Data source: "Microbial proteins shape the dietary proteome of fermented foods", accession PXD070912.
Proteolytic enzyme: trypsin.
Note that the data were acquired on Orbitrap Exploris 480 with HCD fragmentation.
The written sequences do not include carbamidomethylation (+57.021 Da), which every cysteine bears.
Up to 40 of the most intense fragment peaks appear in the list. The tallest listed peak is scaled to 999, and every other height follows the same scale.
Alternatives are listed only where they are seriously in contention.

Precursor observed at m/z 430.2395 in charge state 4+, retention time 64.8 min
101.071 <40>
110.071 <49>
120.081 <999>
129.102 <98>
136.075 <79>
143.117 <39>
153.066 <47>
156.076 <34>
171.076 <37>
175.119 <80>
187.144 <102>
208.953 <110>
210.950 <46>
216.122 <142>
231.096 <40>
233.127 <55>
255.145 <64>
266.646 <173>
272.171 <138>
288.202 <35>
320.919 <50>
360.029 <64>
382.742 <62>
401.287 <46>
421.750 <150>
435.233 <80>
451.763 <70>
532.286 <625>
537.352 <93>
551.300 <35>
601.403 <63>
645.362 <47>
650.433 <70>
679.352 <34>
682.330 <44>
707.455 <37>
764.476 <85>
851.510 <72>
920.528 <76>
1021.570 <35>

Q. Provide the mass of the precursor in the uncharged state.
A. 1716.929 Da, from (m/z − 1.00728) × 4.

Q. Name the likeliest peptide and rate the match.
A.
#1 LARPVLGGSSTFPYPR	0.99

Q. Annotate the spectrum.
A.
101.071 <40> [?]
110.071 <49> [?]
120.081 <999> [F immonium]
129.102 <98> [?]
136.075 <79> [Y immonium]
143.117 <39> [?]
153.066 <47> [?]
156.076 <34> [?]
171.076 <37> [?]
175.119 <80> [y1]
187.144 <102> [?]
208.953 <110> [?]
210.950 <46> [?]
216.122 <142> [?]
231.096 <40> [?]
233.127 <55> [?]
255.145 <64> [y2-NH3]
266.646 <173> [y4^2+]
272.171 <138> [y2]
288.202 <35> [?]
320.919 <50> [?]
360.029 <64> [?]
382.742 <62> [b8^2+]
401.287 <46> [?]
421.750 <150> [?]
435.233 <80> [y3]
451.763 <70> [?]
532.286 <625> [y4]
537.352 <93> [b5]
551.300 <35> [?]
601.403 <63> [?]
645.362 <47> [?]
650.433 <70> [b6]
679.352 <34> [y5]
682.330 <44> [?]
707.455 <37> [b7]
764.476 <85> [b8]
851.510 <72> [b9]
920.528 <76> [b10-H2O]
1021.570 <35> [b11-H2O]

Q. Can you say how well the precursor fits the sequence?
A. The mass error is -1.3 ppm, as the calculated m/z is 430.2401.